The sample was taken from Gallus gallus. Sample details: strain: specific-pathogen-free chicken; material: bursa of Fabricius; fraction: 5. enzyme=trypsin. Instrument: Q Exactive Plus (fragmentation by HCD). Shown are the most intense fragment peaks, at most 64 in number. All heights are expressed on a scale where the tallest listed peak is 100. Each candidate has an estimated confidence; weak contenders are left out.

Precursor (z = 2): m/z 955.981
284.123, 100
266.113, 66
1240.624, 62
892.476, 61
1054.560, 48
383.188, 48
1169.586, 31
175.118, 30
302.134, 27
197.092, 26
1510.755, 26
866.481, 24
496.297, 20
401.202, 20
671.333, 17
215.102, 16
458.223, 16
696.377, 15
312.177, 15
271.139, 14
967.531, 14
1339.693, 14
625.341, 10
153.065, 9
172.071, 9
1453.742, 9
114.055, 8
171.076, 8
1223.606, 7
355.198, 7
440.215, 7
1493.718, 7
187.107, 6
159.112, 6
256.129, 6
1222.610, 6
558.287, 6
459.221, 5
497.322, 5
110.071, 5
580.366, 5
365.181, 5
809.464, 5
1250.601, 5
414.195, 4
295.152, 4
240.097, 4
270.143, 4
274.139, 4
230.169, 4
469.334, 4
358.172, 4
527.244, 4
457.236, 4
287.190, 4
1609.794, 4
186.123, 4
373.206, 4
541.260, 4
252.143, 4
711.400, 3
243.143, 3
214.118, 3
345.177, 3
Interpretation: [+42.0106]-ATSVGNVADSTGLAELAHR [firm, 99%]
Formula: C79H131N25O30 | Monoisotopic mass: 1909.9494 Da | Bond coverage: 17 of 18 | Source protein: Uncharacterized protein (RCJMB04_11d15, Q5ZKF0) | Protein positions: 2-20 | Precursor neutral mass: 1909.947 Da
Assignments:
- y(1), 175.118
- y(2), 312.177
- y(4), 496.297
- y(5), 625.341
- y(6), 696.377
- y(7), 809.464
- y(8), 866.481
- y(9), 967.531
- y(10), 1054.560
- y(11), 1169.586
- y(12), 1240.624
- y(13), 1339.693
- y(14), 1453.742
- y(15), 1510.755
- b(1), 114.055
- b(2), 215.102
- b(3), 302.134
- b(4), 401.202
- b(5), 458.223
- b(7), 671.333
- y(2)-NH3, 295.152
- y(12)-H2O, 1222.610
- y(12)-NH3, 1223.606
- y(15)-NH3, 1493.718
- b(2)-H2O, 197.092
- b(3)-H2O, 284.123
- b(4)-H2O, 383.188
- b(5)-H2O, 440.215
- a(2), 187.107
- a(3), 274.139
- a(4), 373.206
- GN internal, 172.071
- NV-CO internal, 186.123
- NV internal, 214.118
- VGN internal, 271.139
- TSVG internal, 345.177
- SVGN internal, 358.172
- H immonium, 110.071